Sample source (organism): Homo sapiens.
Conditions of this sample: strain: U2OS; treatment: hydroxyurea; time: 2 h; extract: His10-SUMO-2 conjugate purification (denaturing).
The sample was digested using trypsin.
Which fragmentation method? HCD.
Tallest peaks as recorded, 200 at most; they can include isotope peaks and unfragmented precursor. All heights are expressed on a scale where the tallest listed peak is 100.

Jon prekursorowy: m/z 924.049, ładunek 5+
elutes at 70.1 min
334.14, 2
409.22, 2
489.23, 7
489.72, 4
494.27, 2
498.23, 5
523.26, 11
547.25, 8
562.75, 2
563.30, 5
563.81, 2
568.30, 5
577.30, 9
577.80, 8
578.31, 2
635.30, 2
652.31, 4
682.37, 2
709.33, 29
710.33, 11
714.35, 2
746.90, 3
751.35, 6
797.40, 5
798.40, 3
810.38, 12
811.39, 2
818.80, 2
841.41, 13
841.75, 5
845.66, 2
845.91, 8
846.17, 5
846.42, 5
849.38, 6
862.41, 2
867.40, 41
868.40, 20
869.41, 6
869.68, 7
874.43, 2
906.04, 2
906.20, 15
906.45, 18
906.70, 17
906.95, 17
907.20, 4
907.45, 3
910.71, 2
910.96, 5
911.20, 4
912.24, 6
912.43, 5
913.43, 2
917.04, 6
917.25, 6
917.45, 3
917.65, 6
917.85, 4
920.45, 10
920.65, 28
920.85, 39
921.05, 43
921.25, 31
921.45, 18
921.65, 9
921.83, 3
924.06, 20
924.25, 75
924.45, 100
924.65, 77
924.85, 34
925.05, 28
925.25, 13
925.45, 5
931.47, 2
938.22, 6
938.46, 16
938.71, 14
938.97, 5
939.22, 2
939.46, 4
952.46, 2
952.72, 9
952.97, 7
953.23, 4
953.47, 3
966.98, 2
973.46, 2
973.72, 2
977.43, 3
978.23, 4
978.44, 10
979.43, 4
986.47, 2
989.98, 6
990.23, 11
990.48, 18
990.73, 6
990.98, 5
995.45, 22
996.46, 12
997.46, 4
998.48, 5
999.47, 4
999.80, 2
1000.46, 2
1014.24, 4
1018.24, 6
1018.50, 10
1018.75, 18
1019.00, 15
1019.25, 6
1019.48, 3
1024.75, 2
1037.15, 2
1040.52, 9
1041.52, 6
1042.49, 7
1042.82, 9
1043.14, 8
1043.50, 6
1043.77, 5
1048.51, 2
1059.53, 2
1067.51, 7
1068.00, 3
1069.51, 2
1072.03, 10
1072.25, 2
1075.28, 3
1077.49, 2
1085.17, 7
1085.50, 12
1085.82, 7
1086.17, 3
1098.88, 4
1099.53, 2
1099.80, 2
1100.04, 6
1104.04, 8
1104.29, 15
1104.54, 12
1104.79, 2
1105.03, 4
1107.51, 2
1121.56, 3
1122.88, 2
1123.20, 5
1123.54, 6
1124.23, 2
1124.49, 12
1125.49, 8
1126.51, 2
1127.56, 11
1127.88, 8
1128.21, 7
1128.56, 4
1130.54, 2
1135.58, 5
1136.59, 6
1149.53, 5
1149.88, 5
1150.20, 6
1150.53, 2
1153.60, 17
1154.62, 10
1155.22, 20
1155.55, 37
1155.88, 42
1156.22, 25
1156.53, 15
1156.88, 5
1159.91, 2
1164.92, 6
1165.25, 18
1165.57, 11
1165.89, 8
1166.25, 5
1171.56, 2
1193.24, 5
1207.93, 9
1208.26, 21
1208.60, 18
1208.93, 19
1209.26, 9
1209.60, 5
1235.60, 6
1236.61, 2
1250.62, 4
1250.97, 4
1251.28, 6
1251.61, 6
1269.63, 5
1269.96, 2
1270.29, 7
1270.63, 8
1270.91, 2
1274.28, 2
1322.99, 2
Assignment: GFENVIHDKLPLQESEEEEREERSGLQLSLEQGTGENSFR
Estimated probability: 90%
Alternatives: -
Modified residues: none; Intensity explained: 58%; Protein: Nuclear autoantigen Sp-100 (SP100, P23497); Taxon: Homo sapiens
Identified fragments: 409.22 (y3) | 523.26 (y4) | 652.31 (y5) | 709.33 (y6) | 810.38 (y7) | 867.40 (y8) | 995.45 (y9) | 498.23 (y9++) | 1124.49 (y10) | 562.75 (y10++) | 989.98 (y18++) | 841.41 (y22+++) | 1042.49 (y27+++) | 1085.17 (y28+++) | 1122.88 (y29+++) | 1155.22 (y30+++) | 1235.60 (y32+++) | 334.14 (b3) | 547.25 (b5) | 797.40 (b7) | 912.43 (b8) | 1040.52 (b9) | 1153.60 (b10) | 577.30 (b10++) | 682.37 (b12++) | 1164.92 (b30+++) | 1207.93 (b31+++) | 1250.62 (b32+++) | 1269.63 (b33+++) | 849.38 (y8-H2O) | 977.43 (y9-H2O) | 978.44 (y9-NH3) | 489.23 (y9-H2O++) | 489.72 (y9-NH3++) | 1135.58 (b10-H2O) | 1136.59 (b10-NH3) | 568.30 (b10-H2O++) | 845.91 (b15-NH3++) | 920.45 (precursor-H2O^5) | 920.65 (precursor-NH3^5) | 924.06 (precursor^5) | 494.27 (int IHDK) | 577.80 (b10++ isotope) | 578.31 (b10++ 2nd isotope) | 710.33 (y6 isotope) | 798.40 (b7 isotope) | 841.75 (y22+++ isotope) | 846.42 (b15-NH3++ isotope) | 868.40 (y8 isotope) | 869.41 (y8 2nd isotope) | 913.43 (b8 isotope) | 920.85 (precursor-NH3^5 isotope) | 921.05 (precursor-NH3^5 2nd isotope) | 921.25 (precursor-NH3^5 3rd isotope) | 924.25 (precursor^5 isotope) | 924.45 (precursor^5 2nd isotope) | 924.65 (precursor^5 3rd isotope) | 996.46 (y9 isotope) | 997.46 (y9 2nd isotope) | 1041.52 (b9 isotope) | 1042.82 (y27+++ isotope) | 1085.50 (y28+++ isotope) | 1125.49 (y10 isotope) | 1126.51 (y10 2nd isotope) | 1155.55 (y30+++ isotope) | 1155.88 (y30+++ 2nd isotope) | 1156.22 (y30+++ 3rd isotope) | 1165.25 (b30+++ isotope) | 1208.26 (b31+++ isotope) | 1208.60 (b31+++ 2nd isotope) | 1208.93 (b31+++ 3rd isotope) | 1269.96 (b33+++ isotope) | 1270.29 (b33+++ 2nd isotope) | 1270.63 (b33+++ 3rd isotope)